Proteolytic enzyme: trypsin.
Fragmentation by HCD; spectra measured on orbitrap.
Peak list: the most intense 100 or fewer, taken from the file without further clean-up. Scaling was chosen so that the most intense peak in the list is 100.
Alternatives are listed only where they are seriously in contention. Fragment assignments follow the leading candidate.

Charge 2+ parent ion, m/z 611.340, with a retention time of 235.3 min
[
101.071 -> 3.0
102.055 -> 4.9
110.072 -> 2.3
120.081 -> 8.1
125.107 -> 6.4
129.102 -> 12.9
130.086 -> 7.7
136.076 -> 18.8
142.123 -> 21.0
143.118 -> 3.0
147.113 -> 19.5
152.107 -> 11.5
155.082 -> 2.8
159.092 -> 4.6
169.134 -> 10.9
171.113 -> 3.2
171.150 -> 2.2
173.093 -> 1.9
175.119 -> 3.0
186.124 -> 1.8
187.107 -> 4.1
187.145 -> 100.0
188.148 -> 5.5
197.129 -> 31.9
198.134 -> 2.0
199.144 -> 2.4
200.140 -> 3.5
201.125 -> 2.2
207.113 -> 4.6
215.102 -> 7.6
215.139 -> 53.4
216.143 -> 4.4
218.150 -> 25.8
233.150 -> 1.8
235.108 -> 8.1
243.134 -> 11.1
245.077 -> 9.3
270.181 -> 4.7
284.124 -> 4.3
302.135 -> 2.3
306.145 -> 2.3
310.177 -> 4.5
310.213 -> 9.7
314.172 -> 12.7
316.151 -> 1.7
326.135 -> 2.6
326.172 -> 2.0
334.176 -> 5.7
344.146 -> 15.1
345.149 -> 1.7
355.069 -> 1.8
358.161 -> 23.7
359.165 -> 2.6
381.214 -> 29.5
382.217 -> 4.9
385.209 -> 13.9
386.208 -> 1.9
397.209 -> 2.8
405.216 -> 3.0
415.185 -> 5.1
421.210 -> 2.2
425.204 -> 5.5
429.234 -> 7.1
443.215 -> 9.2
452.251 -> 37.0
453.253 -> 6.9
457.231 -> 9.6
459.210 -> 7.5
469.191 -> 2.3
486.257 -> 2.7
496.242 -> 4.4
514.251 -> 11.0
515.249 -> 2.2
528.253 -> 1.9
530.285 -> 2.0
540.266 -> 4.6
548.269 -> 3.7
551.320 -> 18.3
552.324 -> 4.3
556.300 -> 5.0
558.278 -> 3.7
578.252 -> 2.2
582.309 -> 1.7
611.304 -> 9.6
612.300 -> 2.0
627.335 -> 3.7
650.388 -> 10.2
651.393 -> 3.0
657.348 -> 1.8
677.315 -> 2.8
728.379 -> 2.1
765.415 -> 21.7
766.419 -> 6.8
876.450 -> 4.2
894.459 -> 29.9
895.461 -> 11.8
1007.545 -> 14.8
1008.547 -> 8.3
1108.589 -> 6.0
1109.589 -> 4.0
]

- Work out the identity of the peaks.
  102.06 imm(E)
129.10 y1-H2O
130.09 y1-NH3
136.08 imm(Y)
143.12 internal-VA-CO
147.11 y1
171.11 internal-VA
171.15 internal-VV-CO
187.11 internal-DV-CO
187.15 a2
188.15 a2 isotope
197.13 b2-H2O
198.13 b2-H2O isotope
199.14 internal-VV
200.14 y2-H2O
201.13 y2-NH3
207.11 internal-AY-CO
215.10 internal-DV
215.14 b2
216.14 b2 isotope
218.15 y2
235.11 internal-AY
243.13 internal-LE
245.08 internal-ED
270.18 internal-VVA
306.15 internal-AYA
310.21 b3-H2O
314.17 internal-DVV
326.14 internal-EDV-H2O
334.18 internal-VAY
344.15 internal-EDV
345.15 internal-EDV isotope
358.16 internal-LED
359.17 internal-LED isotope
381.21 y3
382.22 y3 isotope
385.21 internal-DVVA
405.22 internal-VAYA
443.22 internal-EDVV
452.25 y4
453.25 y4 isotope
457.23 internal-LEDV
459.21 internal-TLED
551.32 y5
552.32 y5 isotope
650.39 y6
651.39 y6 isotope
765.42 y7
766.42 y7 isotope
876.45 y8-H2O
894.46 y8
895.46 y8 isotope
1007.55 y9
1008.55 y9 isotope
1108.59 y10
1109.59 y10 isotope

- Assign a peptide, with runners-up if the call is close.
  1. LTLEDVVAYAK | 0.99